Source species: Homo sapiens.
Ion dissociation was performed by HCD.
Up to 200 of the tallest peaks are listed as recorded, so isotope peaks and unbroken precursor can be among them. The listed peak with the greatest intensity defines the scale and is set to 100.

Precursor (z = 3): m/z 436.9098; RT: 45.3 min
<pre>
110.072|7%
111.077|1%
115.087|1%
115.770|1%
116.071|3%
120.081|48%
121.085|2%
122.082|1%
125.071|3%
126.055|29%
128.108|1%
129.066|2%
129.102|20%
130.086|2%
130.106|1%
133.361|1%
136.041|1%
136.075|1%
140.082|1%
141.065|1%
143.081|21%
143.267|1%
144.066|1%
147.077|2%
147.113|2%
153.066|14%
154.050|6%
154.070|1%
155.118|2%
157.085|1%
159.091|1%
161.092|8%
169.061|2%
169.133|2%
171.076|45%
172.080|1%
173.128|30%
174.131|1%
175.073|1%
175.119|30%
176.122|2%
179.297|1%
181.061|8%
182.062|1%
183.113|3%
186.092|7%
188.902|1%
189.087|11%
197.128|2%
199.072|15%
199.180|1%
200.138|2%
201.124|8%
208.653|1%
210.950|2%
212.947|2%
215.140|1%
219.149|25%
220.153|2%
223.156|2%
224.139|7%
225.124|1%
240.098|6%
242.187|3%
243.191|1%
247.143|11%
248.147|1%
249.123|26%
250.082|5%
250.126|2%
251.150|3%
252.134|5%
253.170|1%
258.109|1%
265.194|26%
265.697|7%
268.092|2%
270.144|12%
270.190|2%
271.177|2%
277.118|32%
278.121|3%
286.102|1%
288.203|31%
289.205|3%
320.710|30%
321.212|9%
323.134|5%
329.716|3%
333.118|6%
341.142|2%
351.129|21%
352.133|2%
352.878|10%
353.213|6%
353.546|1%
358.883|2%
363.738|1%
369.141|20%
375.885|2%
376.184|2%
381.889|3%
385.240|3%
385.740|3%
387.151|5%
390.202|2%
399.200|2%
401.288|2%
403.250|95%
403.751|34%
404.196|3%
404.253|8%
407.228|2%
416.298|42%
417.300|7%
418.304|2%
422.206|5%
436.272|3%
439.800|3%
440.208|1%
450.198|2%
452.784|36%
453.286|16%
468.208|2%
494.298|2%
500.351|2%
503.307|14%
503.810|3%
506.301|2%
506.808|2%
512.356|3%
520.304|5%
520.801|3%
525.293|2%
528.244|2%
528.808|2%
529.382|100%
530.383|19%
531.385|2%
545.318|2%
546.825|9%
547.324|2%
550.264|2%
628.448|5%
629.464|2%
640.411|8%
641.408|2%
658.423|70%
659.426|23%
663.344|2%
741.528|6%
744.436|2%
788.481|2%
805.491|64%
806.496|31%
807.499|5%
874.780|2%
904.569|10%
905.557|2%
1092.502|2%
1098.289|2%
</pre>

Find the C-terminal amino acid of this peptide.
L/I = leucine or isoleucine.

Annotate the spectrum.
120.081 [F immonium] | 121.085 [F immonium+i] | 147.077 [internal-SS-CO] | 173.128 [internal-TV-CO] | 174.131 [internal-TV-CO+i] | 175.073 [internal-SS] | 183.113 [internal-TV-H2O] | 189.087 [a2] | 199.072 [b2-H2O] | 200.138 [y3-NH3²⁺] | 201.124 [internal-TV] | 208.653 [y3²⁺] | 219.149 [internal-VF-CO] | 220.153 [internal-VF-CO+i] | 242.187 [internal-LK] | 243.191 [internal-LK+i] | 247.143 [internal-VF] | 248.147 [internal-VF+i] | 249.123 [internal-FE-CO] | 250.126 [internal-FE-CO+i] | 265.194 [y4²⁺] | 265.697 [y4²⁺+i] | 270.190 [y2-H2O] | 271.177 [y2-NH3] | 277.118 [internal-FE] | 278.121 [internal-FE+i] | 286.102 [b3-H2O] | 288.203 [y2] | 289.205 [y2+i] | 320.710 [y5-H2O²⁺] | 321.212 [y5-H2O²⁺+i] | 329.716 [y5²⁺] | 376.184 [internal-VFE] | 387.151 [b4-H2O] | 390.202 [internal-FEL] | 403.250 [y6²⁺] | 403.751 [y6²⁺+i] | 404.253 [y6²⁺+2i] | 416.298 [y3] | 417.300 [y3+i] | 418.304 [y3+2i] | 452.784 [y7²⁺] | 453.286 [y7²⁺+i] | 494.298 [y8-H2O²⁺] | 503.307 [y8²⁺] | 503.810 [y8²⁺+i] | 512.356 [y4-NH3] | 529.382 [y4] | 530.383 [y4+i] | 531.385 [y4+2i] | 546.825 [y9²⁺] | 547.324 [y9²⁺+i] | 640.411 [y5-H2O] | 641.408 [y5-H2O+i] | 658.423 [y5] | 659.426 [y5+i] | 805.491 [y6] | 806.496 [y6+i] | 807.499 [y6+2i] | 904.569 [y7]

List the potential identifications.
1. ESSTVFELKRI (99%)

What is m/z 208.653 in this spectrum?
m/z 208.653 is y3²⁺: the last 3 residues (KRI), charge 2+.